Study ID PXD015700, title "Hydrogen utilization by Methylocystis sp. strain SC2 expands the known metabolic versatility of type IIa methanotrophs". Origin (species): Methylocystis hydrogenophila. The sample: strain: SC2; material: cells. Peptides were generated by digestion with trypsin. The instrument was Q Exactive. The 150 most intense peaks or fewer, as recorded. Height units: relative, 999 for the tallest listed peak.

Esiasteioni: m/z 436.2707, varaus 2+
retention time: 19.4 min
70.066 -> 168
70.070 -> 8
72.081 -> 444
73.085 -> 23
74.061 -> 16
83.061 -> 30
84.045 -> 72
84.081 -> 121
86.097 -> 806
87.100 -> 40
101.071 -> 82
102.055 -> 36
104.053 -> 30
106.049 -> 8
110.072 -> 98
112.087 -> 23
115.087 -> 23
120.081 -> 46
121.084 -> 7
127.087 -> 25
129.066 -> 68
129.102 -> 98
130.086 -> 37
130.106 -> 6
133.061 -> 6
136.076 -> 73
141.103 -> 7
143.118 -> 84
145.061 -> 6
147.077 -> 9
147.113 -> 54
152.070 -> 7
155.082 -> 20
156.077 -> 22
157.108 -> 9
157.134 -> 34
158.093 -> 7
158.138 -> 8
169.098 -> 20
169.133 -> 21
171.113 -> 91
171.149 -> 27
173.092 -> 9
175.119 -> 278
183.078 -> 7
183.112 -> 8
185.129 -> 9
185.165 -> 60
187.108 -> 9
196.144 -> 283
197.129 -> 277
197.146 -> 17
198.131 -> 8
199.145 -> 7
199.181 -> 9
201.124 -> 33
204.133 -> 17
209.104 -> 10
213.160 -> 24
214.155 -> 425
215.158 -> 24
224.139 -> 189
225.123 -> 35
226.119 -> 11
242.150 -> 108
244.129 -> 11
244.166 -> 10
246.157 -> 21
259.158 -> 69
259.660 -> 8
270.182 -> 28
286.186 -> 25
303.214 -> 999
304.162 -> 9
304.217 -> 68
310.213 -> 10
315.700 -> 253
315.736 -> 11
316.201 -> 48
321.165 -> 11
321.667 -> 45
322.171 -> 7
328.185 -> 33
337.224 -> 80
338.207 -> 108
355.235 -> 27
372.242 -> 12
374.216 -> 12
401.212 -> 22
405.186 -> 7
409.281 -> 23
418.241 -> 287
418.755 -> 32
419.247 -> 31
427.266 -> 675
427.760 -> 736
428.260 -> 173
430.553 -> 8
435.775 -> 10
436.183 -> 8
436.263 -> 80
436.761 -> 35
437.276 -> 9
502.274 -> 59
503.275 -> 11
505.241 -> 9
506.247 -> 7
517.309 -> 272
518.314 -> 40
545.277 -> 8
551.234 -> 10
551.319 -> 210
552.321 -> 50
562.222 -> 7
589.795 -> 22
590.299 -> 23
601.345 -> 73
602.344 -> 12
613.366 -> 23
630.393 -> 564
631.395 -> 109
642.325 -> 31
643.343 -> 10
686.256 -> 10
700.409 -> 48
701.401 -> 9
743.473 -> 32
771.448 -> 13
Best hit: QILVDKR (confident, 99%)
PTMs: none | Formula: C38H70N12O11 | Error: -2.1 ppm | Matched intensity: 74% | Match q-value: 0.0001 | Neutral mass: 870.527 Da | Order not shown by the fragments: none
Interpreted peaks: 72.081 immonium V, 73.085 immonium V iso1, 84.045 immonium Q-17, 84.081 immonium K-17, 86.097 immonium L/I, 87.100 immonium L/I iso1, 101.071 a1, 112.087 immonium R-17, 157.108 y1-18, 158.093 y1-17, 175.119 y1, 185.165 internal LV-28, 213.160 internal LV, 214.155 a2, 215.158 a2 iso1, 224.139 b2-18, 225.123 b2-17, 242.150 b2, 244.129 internal DK, 259.158 y4^2, 259.660 y4^2 iso1, 286.186 y2-17, 303.214 y2, 304.217 y2 iso1, 315.700 y5^2, 316.201 y5^2 iso1, 328.185 internal LVD, 337.224 b3-18, 338.207 b3-17, 355.235 b3, 372.242 y6^2, 401.212 y3-17, 418.241 y3, 419.247 y3 iso1, 427.266 precursor-18^2, 427.760 precursor-17^2, 428.260 precursor-17^2 iso1, 517.309 y4, 518.314 y4 iso1, 551.319 b5-18, 552.321 b5-18 iso1, 613.366 y5-17, 630.393 y5, 631.395 y5 iso1, 743.473 y6